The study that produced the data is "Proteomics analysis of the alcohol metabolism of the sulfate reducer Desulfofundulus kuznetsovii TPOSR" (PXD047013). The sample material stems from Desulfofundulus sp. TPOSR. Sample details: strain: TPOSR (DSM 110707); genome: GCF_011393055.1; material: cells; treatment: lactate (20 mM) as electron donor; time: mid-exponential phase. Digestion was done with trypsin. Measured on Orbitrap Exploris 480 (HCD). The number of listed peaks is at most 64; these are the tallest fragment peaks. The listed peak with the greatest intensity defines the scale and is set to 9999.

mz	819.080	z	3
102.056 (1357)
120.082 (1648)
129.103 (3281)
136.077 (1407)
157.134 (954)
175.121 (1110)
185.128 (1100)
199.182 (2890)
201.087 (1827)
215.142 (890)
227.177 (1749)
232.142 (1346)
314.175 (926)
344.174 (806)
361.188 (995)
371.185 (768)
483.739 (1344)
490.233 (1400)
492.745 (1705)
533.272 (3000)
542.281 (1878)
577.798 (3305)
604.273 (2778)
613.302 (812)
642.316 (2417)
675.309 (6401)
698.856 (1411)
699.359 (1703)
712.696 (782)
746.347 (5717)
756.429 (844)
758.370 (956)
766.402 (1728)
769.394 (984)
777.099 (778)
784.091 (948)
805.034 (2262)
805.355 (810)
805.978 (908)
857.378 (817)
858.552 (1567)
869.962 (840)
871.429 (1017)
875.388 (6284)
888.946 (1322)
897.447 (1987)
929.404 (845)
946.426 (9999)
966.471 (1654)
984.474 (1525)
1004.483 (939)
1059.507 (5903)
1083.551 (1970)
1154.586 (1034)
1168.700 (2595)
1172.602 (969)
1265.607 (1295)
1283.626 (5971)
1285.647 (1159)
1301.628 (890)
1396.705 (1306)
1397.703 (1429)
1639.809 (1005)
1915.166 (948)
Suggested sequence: LAGEGGQGVQSVAEILAEAANEEGR (prob. 50%); or LAGEGGQGVQSVAEIIAEAANEEGR (prob. 50%)
I/L variants: identical fragment masses.
Neutral mass: 2454.218 Da
Identified fragments (first sequence): 102.056 immonium E, 157.134 a2, 175.121 y1, 185.128 b2, 199.182 internal-IL-CO, 201.087 internal-AE, 227.177 internal-IL, 232.142 y2, 314.175 internal-AEI, 361.188 y3, 490.233 y4, 577.798 y11-H2O^2+, 604.273 y5, 613.302 b7, 642.316 y12-H2O^2+, 675.309 y6, 746.347 y7, 769.394 b9, 857.378 y8-H2O, 875.388 y8, 897.447 b10, 929.404 y9-NH3, 946.426 y9, 966.471 b11-H2O, 984.474 b11, 1059.507 y10, 1083.551 b12, 1154.586 b13, 1172.602 y11, 1265.607 b14-H2O, 1283.626 b14, 1301.628 y12, 1396.705 b15, 1397.703 b15 isotope